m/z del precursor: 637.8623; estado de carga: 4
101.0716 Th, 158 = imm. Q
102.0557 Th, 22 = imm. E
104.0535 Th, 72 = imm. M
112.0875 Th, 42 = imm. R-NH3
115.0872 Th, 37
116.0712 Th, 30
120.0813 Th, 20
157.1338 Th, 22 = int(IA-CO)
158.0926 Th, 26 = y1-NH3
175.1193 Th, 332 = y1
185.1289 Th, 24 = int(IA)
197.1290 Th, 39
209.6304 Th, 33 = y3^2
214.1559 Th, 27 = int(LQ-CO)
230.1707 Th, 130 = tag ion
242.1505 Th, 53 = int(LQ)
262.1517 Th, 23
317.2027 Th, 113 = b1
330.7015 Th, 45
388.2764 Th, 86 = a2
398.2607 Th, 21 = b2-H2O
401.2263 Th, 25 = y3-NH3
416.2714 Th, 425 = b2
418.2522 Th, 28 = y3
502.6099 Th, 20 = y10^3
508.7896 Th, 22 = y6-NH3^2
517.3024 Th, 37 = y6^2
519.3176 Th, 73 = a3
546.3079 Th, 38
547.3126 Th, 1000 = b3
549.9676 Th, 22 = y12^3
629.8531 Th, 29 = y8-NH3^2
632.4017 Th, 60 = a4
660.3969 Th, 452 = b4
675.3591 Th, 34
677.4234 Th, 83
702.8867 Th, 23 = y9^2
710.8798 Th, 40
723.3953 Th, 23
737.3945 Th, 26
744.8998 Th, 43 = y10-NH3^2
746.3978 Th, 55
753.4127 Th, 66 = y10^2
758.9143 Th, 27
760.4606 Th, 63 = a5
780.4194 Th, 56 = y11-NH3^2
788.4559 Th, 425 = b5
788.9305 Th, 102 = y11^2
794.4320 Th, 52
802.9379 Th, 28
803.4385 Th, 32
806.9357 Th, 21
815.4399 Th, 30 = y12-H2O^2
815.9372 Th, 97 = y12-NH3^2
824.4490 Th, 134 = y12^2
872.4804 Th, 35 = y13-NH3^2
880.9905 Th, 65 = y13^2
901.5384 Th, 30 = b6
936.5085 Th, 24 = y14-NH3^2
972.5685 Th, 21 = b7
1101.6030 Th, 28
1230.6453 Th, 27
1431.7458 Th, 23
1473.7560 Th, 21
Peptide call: [TMT6plex]-SVMLQIAATELEK[TMT6plex]EESRR [firm, 99%]
Molecular formula: C103[13C]8H192N28[15N]2O35S; Mass error: +4.1 ppm; Explained intensity: 86%; Bond coverage: 12 of 17; Source protein: Troponin I, fast skeletal muscle (Tnni2, P13412); Species: Mus musculus; Measured neutral mass: 2547.420 Da; Order not fixed by the main ion series: E10-E12, K13-E15, S16-R17

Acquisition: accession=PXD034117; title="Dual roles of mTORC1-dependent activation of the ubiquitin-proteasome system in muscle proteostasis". Species of origin: Mus musculus. Conditions of this sample: material: skeletal muscle. Enzyme used for proteolysis: trypsin. Which instrument? Q Exactive HF.